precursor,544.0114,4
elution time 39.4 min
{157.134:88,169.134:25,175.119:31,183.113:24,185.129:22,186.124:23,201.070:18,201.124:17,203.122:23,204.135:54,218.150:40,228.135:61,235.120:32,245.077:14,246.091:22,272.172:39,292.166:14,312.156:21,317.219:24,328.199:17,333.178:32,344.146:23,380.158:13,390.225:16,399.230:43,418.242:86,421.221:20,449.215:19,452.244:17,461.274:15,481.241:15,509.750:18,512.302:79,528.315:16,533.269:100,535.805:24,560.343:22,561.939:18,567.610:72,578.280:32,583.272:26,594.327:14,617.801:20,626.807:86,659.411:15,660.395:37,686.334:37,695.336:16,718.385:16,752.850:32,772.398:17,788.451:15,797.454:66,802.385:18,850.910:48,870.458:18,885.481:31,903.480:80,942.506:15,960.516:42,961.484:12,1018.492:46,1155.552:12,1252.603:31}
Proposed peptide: GAVMNPVDHPHGGGEGKN[Deamidated]SVGR
Confidence: high
Mods: deamidation on N18
Elemental formula: C89H141N31O31S
Calculated mass: 2172.0130 Da
Bond coverage: 11 of 21
Protein: Large ribosomal subunit protein uL2 (rplB, Q8RIF8)
Location: 222-243
Taxon: Fusobacterium nucleatum
Observed mass: 2172.016 Da
Residues the ladder does not order: G1-V3, M4-N5, P10-G12, G13-E15, G16-K17, S19-G21
Peak annotations:
mz,ion
175.119,y1
228.135,b3
312.156,int PVD
418.242,y4
449.215,int PVDH
481.241,y10++
533.269,y5
567.610,y17+++
617.801,y13-H2O++
626.807,y13++
686.334,y14-H2O++
695.336,y14++
718.385,y7
752.850,y15++
802.385,y16++
850.910,y17++
1252.603,y13

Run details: The specimen is from Fusobacterium nucleatum subsp. nucleatum ATCC 23726. Sample details: strain: ATCC 23726; material: cells; genome: NZ_CP028109.1. The enzyme used for digestion was trypsin. Instrument: Orbitrap Fusion; fragmentation: HCD.